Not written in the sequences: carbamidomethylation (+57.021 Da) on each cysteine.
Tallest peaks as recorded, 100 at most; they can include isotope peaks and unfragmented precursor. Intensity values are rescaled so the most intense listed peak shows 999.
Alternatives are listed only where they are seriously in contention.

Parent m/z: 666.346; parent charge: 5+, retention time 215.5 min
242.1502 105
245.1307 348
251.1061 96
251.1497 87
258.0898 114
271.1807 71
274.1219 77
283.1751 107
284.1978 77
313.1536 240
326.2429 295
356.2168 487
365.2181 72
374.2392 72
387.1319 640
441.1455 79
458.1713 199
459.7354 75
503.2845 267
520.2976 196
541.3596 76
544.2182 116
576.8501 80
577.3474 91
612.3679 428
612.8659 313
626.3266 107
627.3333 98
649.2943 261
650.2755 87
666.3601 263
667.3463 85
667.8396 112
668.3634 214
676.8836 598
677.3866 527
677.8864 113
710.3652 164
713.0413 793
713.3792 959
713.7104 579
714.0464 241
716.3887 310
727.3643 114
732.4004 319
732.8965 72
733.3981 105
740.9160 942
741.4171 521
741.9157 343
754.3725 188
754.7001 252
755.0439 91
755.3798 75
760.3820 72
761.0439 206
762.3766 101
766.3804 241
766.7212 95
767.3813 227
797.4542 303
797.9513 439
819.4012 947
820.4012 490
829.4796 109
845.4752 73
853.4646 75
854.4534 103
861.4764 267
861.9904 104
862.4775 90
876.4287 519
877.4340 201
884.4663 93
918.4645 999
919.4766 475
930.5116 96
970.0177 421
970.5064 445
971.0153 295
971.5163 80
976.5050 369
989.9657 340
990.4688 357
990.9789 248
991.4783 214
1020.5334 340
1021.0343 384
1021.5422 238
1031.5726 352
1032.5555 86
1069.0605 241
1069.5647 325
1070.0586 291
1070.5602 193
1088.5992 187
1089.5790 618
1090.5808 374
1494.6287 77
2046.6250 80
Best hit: LHADPDLGVLCPTGCQLQEALLQQERPIR
Confidence in the match: almost certain, 99%
Molecular formula: C142H235N43O45S2; Backbone bonds with an ion: 17 of 28; Organism: Homo sapiens
Peak assignments: 541.3596: y4, 271.1807: y4 2+, 520.2976: y8 2+, 576.8501: y9 2+, 612.3679: y10 2+, 676.8836: y11 2+, 740.9160: y12 2+, 797.4542: y13 2+, 861.4764: y14 2+, 970.0177: y16 2+, 1020.5334: y17 2+, 1069.0605: y18 2+, 713.0413: y18 3+, 766.3804: y19 3+, 251.1497: b2, 649.2943: b6, 762.3766: b7, 819.4012: b8, 918.4645: b9, 459.7354: b9 2+, 668.3634: y11-NH3 2+, 732.4004: y12-NH3 2+, 242.1502: int QL, 258.0898: int CP, 274.1219: int LC, 544.2182: int PTGCQ, 577.3474: y9 2+ M+1, 612.8659: y10 2+ M+1, 677.3866: y11 2+ M+1, 677.8864: y11 2+ M+2, 713.3792: y18 3+ M+1, 713.7104: y18 3+ M+2, 714.0464: y18 3+ M+3, 732.8965: y12-NH3 2+ M+1, 733.3981: y12-NH3 2+ M+2, 741.4171: y12 2+ M+1, 741.9157: y12 2+ M+2, 766.7212: y19 3+ M+1, 797.9513: y13 2+ M+1, 820.4012: b8 M+1, 1021.0343: y17 2+ M+1, 1021.5422: y17 2+ M+2, 1069.5647: y18 2+ M+1, 1070.0586: y18 2+ M+2, 1070.5602: y18 2+ M+3

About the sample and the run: The biological source of the sample is Homo sapiens. Experimental condition: material: peripheral blood mononuclear cell nuclear extract; treatment: none (nuclear proteome); extract: nuclear extract, FASP digest; method: label-free, UPS2 spike-in. Note that fragmentation was by HCD.